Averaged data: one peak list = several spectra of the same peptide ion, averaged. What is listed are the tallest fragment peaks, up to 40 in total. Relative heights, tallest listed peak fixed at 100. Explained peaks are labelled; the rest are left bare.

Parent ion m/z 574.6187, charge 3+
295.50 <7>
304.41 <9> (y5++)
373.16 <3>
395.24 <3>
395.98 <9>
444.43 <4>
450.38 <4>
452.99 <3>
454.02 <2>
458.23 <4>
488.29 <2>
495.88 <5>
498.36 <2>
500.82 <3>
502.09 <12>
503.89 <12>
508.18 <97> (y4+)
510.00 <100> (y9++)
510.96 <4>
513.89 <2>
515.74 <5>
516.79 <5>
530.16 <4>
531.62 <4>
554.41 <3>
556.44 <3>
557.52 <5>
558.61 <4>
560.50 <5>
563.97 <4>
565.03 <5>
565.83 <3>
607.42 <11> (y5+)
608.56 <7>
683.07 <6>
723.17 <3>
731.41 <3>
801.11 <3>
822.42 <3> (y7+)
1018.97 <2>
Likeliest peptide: [Dimethyl]-N[Deamidated]QVAM[Oxidation]N[Deamidated]PVNTVFDAK[Dimethyl]
Confidence: 0.40
Next best: [Dimethyl]-N[Deamidated]Q[Deamidated]VAM[Oxidation]NPVNTVFDAK[Dimethyl] (prob. 0.30); [Dimethyl]-NQ[Deamidated]VAM[Oxidation]N[Deamidated]PVNTVFDAK[Dimethyl] (prob. 0.20)

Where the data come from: The sample material stems from Arabidopsis thaliana. Fragmentation method: CID. Expect fragment mass errors of up to 0.5 m/z.